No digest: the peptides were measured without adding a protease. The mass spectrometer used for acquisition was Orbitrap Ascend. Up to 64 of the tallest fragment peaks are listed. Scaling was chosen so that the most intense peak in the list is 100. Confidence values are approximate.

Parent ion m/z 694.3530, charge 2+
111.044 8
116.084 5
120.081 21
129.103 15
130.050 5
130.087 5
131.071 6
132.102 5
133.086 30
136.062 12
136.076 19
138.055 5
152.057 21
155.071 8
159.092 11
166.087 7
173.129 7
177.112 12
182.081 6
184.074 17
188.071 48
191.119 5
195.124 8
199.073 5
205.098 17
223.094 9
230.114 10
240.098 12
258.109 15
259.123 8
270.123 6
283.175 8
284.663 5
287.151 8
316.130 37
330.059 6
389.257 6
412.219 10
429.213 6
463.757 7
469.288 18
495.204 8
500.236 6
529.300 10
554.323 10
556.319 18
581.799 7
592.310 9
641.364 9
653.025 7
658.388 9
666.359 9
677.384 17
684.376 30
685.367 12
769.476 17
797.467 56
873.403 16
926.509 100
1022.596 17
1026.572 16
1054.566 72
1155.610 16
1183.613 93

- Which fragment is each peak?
  205.098,y1
469.288,b4
556.319,b5
684.376,b6
797.467,b7
926.509,b8
463.757,b8 2+
1054.566,b9
1183.613,b10
592.310,b10 2+
316.130,y2-H2O
1026.572,a9
1155.610,a10
230.114,int. EQ-CO
240.098,int. EQ-H2O
258.109,int. EQ
500.236,int. LEQE
159.092,imm(W)

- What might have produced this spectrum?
  RQIASQLEQEW (confident, 99%)

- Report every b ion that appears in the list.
  b4, b5, b6, b7, b8, b9 and b10.

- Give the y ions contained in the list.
  y1.

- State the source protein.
  Triple functional domain protein (TRIO, O75962), residues 420 to 430.